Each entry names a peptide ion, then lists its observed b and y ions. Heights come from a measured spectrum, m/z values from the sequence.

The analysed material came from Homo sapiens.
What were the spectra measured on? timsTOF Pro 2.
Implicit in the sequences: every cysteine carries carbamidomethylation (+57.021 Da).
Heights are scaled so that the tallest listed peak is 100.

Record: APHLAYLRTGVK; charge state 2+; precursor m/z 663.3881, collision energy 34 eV
1) 303.203(32) <y3>
2) 306.156(37) <b3>
3) 404.250(16) <y4>
4) 419.240(38) <b4>
5) 490.277(21) <b5>
6) 560.352(17) <y5>
7) 653.341(21) <b6>
8) 673.436(33) <y6>
9) 766.425(24) <b7>
10) 836.499(50) <y7>
11) 907.536(100) <y8>
12) 922.526(7) <b8>
13) 1020.620(48) <y9>
14) 1080.595(35) <b10>
15) 1157.679(9) <y10>
16) 1254.732(27) <y11>

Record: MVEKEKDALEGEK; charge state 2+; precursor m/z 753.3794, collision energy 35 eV
1) 333.177(100) <y3>
2) 617.296(56) <b5>
3) 646.341(91) <y6>
4) 860.418(68) <b7>
5) 1018.505(56) <y9>
6) 1044.539(63) <b9>
7) 1230.604(10) <b11>

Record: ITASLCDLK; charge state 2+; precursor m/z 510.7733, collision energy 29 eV
1) 373.208(79) <b4>
2) 535.254(51) <y4>
3) 646.323(40) <b6>
4) 648.339(46) <y5>
5) 735.371(38) <y6>
6) 761.350(21) <b7>
7) 806.408(100) <y7>
8) 907.455(50) <y8>

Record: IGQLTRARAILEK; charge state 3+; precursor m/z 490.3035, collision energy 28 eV
1) 276.155(19) <y2>
2) 412.255(19) <b4>
3) 478.804(21) <y8 2+>
4) 484.293(45) <b9 2+>
5) 529.327(27) <y9 2+>
6) 540.835(18) <b10 2+>
7) 573.361(23) <y5>
8) 585.870(32) <y10 2+>
9) 597.378(47) <b11 2+>
10) 649.899(23) <y11 2+>
11) 661.899(100) <b12 2+>
12) 669.404(28) <b6>
13) 678.410(73) <y12 2+>
14) 800.499(19) <y7>
15) 896.542(17) <b8>

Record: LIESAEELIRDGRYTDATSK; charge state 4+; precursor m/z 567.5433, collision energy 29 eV
1) 499.749(82) <y9 2+>
2) 622.304(48) <y6>
3) 635.313(67) <y11 2+>
4) 772.372(77) <b7>
5) 785.368(58) <y7>
6) 812.918(73) <y14 2+>
7) 912.958(44) <y16 2+>
8) 956.474(100) <y17 2+>
9) 1017.511(32) <b18 2+>
10) 1020.995(58) <y18 2+>

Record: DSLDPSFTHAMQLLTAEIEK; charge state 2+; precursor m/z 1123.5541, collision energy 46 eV
1) 276.155(77) <y2>
2) 615.262(50) <b6>
3) 803.451(69) <y7>
4) 1071.474(40) <b10>
5) 1175.634(44) <y10>
6) 1246.671(100) <y11>

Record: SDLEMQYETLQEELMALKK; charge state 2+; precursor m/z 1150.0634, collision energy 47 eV
1) 275.208(100) <y2>
2) 445.193(48) <b4>
3) 459.329(58) <y4>
4) 576.233(51) <b5>
5) 590.369(61) <y5>
6) 703.453(40) <y6>
7) 704.292(87) <b6>
8) 867.355(44) <b7>
9) 996.398(51) <b8>
10) 1089.597(59) <y9>
11) 1202.681(6) <y10>
12) 1303.729(33) <y11>
13) 1338.588(31) <b11>
14) 1432.772(17) <y12>
15) 1467.631(14) <b12>

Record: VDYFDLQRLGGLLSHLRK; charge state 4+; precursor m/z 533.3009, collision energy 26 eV
1) 416.298(55) <y3>
2) 547.346(100) <y10 2+>
3) 553.357(55) <y4>
4) 625.396(65) <y11 2+>
5) 640.389(60) <y5>
6) 689.425(40) <y12 2+>
7) 745.968(76) <y13 2+>
8) 753.473(66) <y6>
9) 803.481(77) <y14 2+>
10) 877.015(72) <y15 2+>
11) 1093.684(40) <y10>

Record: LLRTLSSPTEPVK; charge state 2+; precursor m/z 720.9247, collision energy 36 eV
1) 246.181(81) <y2>
2) 343.234(100) <y3>
3) 597.408(63) <b5>
4) 670.377(47) <y6>
5) 684.440(53) <b6>
6) 771.472(75) <b7>
7) 844.441(74) <y8>
8) 969.573(27) <b9>
9) 1058.573(52) <y10>
10) 1098.615(57) <b10>
11) 1294.737(51) <b12>